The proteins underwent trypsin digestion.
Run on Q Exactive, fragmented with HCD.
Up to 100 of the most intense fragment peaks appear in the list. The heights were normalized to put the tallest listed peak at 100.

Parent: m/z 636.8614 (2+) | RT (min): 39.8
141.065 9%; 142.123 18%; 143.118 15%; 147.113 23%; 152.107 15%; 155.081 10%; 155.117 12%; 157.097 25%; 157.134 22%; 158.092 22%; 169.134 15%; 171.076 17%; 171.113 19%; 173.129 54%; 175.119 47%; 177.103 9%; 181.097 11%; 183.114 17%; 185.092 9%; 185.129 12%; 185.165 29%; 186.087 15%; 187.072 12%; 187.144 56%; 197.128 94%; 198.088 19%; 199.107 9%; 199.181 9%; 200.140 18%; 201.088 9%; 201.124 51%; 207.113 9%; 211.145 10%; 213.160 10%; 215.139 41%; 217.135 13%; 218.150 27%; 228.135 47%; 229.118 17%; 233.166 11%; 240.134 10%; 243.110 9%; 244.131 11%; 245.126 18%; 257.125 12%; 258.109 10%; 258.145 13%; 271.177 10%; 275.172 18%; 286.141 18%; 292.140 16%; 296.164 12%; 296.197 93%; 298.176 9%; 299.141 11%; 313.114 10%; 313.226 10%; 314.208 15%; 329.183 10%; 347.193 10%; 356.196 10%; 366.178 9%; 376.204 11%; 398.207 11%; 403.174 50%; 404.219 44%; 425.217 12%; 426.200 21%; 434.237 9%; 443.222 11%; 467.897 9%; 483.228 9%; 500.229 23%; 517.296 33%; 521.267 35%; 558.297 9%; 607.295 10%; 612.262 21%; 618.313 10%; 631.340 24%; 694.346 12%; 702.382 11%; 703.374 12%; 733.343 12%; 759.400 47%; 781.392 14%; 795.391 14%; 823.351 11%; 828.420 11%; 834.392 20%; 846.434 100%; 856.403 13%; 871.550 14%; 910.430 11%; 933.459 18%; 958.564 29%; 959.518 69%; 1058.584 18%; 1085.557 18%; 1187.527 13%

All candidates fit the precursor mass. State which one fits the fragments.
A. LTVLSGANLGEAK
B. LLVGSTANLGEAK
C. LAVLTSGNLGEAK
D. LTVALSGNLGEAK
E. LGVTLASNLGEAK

A, sequence LTVLSGANLGEAK.

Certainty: high, 99%
Identified fragments: {"y1": 147.11, "a2": 187.14, "b2-H2O": 197.13, "y2-H2O": 200.14, "y2-NH3": 201.12, "b2": 215.14, "y2": 218.15, "internal LSG-H2O": 240.13, "internal GAN": 243.11, "internal GEA": 258.11, "internal LSG": 258.15, "b3-H2O": 296.20, "b3": 314.21, "y3-H2O": 329.18, "y3": 347.19, "internal GANL": 356.20, "y4": 404.22, "y5": 517.30, "y6": 631.34, "y7": 702.38, "y8": 759.40, "y9-H2O": 828.42, "y9": 846.43, "y10": 959.52, "y11": 1058.58}